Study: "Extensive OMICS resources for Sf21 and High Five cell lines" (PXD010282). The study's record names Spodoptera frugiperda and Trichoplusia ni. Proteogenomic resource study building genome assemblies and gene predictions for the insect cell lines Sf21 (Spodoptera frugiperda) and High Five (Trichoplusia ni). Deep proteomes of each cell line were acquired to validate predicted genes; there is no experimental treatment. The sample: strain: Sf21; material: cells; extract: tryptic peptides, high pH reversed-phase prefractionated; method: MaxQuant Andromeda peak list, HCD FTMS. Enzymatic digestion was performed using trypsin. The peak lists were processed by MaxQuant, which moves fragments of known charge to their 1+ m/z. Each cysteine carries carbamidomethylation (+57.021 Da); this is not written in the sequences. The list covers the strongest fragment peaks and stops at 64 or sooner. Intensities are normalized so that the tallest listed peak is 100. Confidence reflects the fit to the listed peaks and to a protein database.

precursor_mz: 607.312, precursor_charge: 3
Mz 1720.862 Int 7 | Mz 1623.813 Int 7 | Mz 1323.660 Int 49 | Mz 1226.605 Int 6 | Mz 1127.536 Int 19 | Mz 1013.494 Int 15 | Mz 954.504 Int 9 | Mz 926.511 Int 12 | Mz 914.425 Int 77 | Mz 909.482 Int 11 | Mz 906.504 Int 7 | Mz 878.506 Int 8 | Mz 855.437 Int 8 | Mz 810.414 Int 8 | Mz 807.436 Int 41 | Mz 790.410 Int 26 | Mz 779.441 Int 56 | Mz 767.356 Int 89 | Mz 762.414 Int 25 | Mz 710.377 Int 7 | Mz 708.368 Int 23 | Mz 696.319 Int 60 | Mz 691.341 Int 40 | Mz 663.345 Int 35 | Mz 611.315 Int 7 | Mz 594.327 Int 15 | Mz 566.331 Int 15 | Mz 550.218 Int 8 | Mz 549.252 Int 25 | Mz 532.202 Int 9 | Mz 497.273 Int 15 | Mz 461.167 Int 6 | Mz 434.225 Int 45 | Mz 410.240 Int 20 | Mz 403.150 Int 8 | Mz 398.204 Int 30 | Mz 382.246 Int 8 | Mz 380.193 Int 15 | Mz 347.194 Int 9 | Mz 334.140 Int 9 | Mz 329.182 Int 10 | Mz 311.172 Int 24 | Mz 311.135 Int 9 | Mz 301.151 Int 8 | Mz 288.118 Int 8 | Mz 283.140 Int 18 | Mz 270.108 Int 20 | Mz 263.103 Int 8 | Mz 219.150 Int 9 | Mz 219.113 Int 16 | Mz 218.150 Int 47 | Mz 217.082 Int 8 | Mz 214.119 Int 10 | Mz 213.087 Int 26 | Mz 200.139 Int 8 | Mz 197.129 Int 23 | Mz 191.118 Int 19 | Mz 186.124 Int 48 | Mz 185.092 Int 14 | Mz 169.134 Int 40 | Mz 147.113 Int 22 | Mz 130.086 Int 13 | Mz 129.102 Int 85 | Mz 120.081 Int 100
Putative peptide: VPDGKPVNVFAFDSEAK (confident, 99%)
Mods: none
Molecular formula: C83H126N20O26
Calculated mass: 1818.9152 Da
Precursor neutral mass: 1818.914 Da
Assigned peaks:
y1: 147.11
y2: 218.15
y3: 347.19
y4: 434.23
y5: 549.25
y6: 696.32
y7: 767.36
y8: 914.43
y9: 1013.49
y10: 1127.54
y11: 1226.61
y12: 1323.66
y15: 1623.81
y16: 1720.86
b2: 197.13
b5: 497.27
b6: 594.33
b8: 807.44
b9: 906.50
y1-H2O: 129.10
y1-NH3: 130.09
y2-H2O: 200.14
y3-H2O: 329.18
b8-NH3: 790.41
a2: 169.13
a6: 566.33
a8: 779.44
a9: 878.51
int(PD-CO): 185.09
int(GK): 186.12
int(FA-CO): 191.12
int(PD): 213.09
int(VN): 214.12
int(SE): 217.08
int(FA): 219.11
int(FD): 263.10
int(PDG): 270.11
int(SEA): 288.12
int(DGK): 301.15
int(PVN): 311.17
int(AFD): 334.14
int(GKPV): 382.25
int(PDGK): 398.20
int(PVNV): 410.24
immonium F: 120.08